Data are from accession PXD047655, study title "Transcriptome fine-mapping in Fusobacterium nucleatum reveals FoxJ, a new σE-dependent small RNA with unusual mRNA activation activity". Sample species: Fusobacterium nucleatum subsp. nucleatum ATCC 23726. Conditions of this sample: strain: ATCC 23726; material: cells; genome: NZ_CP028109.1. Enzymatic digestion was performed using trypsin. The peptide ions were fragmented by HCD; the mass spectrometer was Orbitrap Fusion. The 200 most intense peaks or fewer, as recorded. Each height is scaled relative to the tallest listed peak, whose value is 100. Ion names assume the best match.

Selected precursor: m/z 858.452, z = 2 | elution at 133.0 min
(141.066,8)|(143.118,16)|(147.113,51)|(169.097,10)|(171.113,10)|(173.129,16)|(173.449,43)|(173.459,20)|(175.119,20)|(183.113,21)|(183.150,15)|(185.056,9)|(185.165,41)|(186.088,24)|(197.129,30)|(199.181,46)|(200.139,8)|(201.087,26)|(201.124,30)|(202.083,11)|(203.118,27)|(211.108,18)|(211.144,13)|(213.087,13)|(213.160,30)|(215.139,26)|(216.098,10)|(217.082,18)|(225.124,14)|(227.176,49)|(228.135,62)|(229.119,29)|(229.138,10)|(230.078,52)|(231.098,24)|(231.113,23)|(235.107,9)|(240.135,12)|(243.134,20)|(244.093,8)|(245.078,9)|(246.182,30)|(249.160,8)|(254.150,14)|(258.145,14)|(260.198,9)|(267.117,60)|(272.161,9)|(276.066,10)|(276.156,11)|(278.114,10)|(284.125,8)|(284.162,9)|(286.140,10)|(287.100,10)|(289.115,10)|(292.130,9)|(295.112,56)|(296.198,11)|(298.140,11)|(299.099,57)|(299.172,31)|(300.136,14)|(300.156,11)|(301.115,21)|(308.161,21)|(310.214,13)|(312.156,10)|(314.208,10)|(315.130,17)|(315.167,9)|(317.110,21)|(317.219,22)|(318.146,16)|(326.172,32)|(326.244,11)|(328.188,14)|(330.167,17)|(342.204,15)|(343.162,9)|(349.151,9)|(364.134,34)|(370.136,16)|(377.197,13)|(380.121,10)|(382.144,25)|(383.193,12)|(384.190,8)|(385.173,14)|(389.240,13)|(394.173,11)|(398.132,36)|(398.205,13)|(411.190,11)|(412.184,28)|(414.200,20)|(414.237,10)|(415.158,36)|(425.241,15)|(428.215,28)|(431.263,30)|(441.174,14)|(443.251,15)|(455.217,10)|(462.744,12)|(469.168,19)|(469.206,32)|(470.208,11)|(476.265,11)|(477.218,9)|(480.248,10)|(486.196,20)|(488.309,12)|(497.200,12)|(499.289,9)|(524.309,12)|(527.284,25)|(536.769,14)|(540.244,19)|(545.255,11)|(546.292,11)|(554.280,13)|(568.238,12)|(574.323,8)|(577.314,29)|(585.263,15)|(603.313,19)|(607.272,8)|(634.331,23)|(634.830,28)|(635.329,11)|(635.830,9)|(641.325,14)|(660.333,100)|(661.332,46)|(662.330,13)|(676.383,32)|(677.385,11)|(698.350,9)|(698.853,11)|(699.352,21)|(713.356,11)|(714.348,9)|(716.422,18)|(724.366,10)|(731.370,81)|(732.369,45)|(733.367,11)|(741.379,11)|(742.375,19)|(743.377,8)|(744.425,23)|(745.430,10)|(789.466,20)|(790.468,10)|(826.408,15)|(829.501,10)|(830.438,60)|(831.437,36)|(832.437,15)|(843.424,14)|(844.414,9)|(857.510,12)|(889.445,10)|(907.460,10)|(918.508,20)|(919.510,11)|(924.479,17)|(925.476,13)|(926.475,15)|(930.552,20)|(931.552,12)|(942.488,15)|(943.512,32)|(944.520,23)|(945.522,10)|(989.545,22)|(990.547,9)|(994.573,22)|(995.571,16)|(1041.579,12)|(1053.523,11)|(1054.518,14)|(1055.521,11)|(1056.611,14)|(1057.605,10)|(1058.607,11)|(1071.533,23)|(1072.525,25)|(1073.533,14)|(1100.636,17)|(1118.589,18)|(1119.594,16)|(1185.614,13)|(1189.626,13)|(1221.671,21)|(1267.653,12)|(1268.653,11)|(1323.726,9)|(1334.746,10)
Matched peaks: 147.113: y1, 231.113: b2-CH4SO, 258.145: y2-H2O, 267.117: a2, 276.156: y2, 295.112: b2, 318.146: b3-CH4SO, 364.134: b3-H2O, 382.144: b3, 389.240: y3, 477.218: b4-H2O, 488.309: y4, 716.422: y6, 829.501: y7, 930.552: y8, 931.552: y8+i, 1041.579: y9-NH3, 1058.607: y9, 1221.671: y10
Possible sequences:
- M(ox)FSLYQTLLDVLEK (prob. 0.90)
Modifications: oxidation on M1
Calculated mass: 1714.8852 Da
Explained intensity: 11%
Backbone bonds with an ion: 11 of 13
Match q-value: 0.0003
Protein match: ATPase AAA-type core domain-containing protein (HMPREF0397_1131, D5RD46)
Position in protein: 296-309
Species: Fusobacterium nucleatum
Stretches of unproven order: M1-F2, L9-D10
Another precursor seems to contribute: LNAEVNTTVELTEVLLVAGGDNAVK, charge 3, m/z 857.13; its peaks: 228.135: b2, 246.182: y2, 299.172: b3, 317.219: y3, 428.215: b4, 431.263: y4, 527.284: b5, 546.292: y5, 603.313: y6, 641.325: b6, 660.333: y7, 731.370: y8, 742.375: b7, 830.438: y9, 843.424: b8, 942.488: b9, 1056.611: y11, 1071.533: b10